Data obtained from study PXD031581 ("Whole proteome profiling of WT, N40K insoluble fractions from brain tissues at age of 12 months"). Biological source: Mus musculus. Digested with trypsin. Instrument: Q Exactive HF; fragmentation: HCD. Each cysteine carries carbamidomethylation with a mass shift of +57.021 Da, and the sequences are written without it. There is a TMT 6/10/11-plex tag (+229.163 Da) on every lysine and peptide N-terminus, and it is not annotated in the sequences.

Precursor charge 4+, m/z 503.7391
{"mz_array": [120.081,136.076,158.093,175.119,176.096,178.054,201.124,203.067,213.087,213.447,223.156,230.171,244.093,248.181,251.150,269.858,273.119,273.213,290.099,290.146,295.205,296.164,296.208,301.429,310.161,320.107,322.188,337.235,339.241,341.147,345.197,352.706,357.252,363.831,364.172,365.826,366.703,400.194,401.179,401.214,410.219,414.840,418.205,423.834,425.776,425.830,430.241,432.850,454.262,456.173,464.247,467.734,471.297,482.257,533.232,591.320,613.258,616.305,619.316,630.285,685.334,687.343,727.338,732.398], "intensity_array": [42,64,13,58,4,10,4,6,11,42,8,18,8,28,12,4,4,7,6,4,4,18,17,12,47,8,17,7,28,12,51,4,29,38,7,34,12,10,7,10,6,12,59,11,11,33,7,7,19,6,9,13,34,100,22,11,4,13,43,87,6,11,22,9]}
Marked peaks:
175.119: y1
290.146: y2
418.205: y3
533.232: y4
630.285: y5
727.338: y6
364.172: y6²⁺
345.197: b1
482.257: b2
619.316: b3
310.161: b3²⁺
732.398: b4
366.703: b4²⁺
410.219: b5²⁺
467.734: b6²⁺
158.093: y1-NH3
273.119: y2-NH3
400.194: y3-H2O
401.179: y3-NH3
613.258: y5-NH3
464.247: b2-H2O
401.214: b5-H2O²⁺
454.262: a2
591.320: a3
201.124: int(LS)
203.067: int(SD)
213.087: int(PD)
223.156: int(HL-CO)
244.093: int(DQ)
251.150: int(HL)
290.099: int(SDS)
341.147: int(PDQ)
456.173: int(PDQD)
136.076: Imm-Y
230.171: cleaved tag
Best match: DHHLSDSYTPPDQDR (0.99)
Mods: only the fixed ones
Error: +1.9 ppm
Matched intensity: 61%
Backbone bonds with an ion: 12 of 14
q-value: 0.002
Source protein: Hyaluronan and proteoglycan link protein 1 (Hapln1, Q9QUP5)
Position in protein: 16-30
Taxon: Mus musculus
Precursor neutral mass: 2010.927 Da
Peptide ends: one end was not made by the enzyme
Residues whose order the peaks leave open: S7-T9